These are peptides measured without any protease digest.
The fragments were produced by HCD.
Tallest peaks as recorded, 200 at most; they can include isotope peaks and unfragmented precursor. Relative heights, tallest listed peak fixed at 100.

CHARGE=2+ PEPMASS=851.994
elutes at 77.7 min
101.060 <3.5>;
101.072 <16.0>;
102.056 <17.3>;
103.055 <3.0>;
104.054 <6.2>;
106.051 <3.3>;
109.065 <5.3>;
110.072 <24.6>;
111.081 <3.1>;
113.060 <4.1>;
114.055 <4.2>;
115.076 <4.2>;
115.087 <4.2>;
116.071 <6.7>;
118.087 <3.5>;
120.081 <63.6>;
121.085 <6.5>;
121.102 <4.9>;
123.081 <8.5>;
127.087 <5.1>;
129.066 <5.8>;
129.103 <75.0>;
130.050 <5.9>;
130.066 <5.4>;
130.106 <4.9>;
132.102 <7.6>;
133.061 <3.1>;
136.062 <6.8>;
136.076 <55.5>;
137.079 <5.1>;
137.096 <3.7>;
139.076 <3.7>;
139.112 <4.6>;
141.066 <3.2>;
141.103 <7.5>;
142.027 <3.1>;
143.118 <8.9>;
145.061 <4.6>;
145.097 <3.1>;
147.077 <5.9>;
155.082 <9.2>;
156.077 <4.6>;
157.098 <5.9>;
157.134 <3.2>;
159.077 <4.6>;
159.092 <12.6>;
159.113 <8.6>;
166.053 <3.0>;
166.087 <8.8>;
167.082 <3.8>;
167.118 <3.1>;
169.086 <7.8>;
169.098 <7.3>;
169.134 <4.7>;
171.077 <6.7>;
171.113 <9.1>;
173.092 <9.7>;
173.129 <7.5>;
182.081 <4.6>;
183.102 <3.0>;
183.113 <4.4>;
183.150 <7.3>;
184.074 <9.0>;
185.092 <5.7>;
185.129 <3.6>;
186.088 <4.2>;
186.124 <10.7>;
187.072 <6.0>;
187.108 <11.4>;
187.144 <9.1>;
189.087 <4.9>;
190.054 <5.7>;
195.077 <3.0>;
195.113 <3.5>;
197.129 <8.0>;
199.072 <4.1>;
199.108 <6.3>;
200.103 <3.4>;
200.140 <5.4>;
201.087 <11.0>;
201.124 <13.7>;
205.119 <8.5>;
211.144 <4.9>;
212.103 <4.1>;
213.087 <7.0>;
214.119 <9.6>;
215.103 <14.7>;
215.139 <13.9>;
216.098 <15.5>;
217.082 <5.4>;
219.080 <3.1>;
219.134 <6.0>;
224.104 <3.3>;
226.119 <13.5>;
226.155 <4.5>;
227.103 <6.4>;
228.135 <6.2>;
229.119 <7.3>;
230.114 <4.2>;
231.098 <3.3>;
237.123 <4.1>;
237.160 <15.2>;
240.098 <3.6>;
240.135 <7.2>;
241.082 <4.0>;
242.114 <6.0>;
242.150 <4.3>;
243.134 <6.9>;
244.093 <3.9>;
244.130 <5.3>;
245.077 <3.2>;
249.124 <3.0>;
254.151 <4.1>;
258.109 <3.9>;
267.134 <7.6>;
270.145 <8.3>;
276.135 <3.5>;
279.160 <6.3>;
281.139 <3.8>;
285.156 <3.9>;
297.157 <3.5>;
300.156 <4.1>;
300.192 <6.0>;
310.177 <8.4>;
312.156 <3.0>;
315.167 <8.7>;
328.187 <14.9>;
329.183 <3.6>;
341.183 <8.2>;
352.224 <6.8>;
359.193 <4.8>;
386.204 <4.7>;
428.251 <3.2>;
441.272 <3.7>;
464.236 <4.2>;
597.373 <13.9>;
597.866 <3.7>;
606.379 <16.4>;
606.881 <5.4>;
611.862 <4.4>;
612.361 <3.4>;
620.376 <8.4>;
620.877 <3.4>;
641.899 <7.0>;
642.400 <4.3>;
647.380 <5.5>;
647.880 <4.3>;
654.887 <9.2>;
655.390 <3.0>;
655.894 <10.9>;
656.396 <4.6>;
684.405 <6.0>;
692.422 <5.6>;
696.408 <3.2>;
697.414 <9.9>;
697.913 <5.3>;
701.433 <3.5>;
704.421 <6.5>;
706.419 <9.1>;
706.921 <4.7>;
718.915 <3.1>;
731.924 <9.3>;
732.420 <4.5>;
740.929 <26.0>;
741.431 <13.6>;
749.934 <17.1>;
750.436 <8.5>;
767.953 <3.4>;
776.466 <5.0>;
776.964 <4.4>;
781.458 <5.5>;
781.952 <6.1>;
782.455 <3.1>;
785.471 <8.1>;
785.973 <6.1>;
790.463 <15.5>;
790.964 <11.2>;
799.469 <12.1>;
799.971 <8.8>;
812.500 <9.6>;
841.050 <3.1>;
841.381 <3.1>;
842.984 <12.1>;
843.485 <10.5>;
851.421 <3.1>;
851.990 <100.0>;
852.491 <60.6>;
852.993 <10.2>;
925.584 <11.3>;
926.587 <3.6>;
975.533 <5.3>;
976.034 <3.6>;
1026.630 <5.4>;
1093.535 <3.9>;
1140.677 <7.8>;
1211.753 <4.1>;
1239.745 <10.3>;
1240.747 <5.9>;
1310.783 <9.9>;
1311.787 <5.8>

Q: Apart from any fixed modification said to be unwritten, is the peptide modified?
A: Yes, it bears acetylation on the N-terminus.

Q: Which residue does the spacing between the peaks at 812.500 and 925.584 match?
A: Delta = 113.084; match: leucine or isoleucine (L/I) (residue mass 113.084).

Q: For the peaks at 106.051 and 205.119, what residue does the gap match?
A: The difference is 99.068, which corresponds to valine (V), residue mass 99.068.

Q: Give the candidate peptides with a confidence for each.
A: [Acetyl]-ATLLRSKLTNVATSVS (0.99)

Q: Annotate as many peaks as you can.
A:
106.05 y1
114.06 b1
187.11 a2
205.12 y2
215.10 b2
285.16 NVA internal
297.16 TNV-H2O internal
300.19 a3
310.18 b3-H2O
315.17 TNV internal
328.19 b3
329.18 LTN internal
359.19 VATS internal
386.20 TNVA internal
428.25 LTNV internal
441.27 b4
464.24 y5
597.37 b5
611.86 b11-NH3²⁺
612.36 b11-NH3²⁺ isotope
620.38 b11²⁺
620.88 b11²⁺ isotope
647.38 b12-NH3²⁺
647.88 b12-NH3²⁺ isotope
655.89 b12²⁺
656.40 b12²⁺ isotope
684.41 b6
697.41 b13-H2O²⁺
697.91 b13-H2O²⁺ isotope
706.42 b13²⁺
706.92 b13²⁺ isotope
740.93 b14-H2O²⁺
741.43 b14-H2O²⁺ isotope
749.93 b14²⁺
750.44 b14²⁺ isotope
790.46 b15-H2O²⁺
790.96 b15-H2O²⁺ isotope
799.47 b15²⁺
799.97 b15²⁺ isotope
812.50 b7
842.98 prec-H2O²⁺
843.49 prec-H2O²⁺ isotope
851.99 prec²⁺
852.49 prec²⁺ isotope
852.99 prec²⁺ 2nd isotope
925.58 b8
926.59 b8 isotope
1026.63 b9
1140.68 b10
1211.75 a11
1239.75 b11
1240.75 b11 isotope
1310.78 b12
1311.79 b12 isotope

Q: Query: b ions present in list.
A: b1, b2, b3, b4, b5, b6, b7, b8, b9, b10, b11, b12, b13, b14 and b15.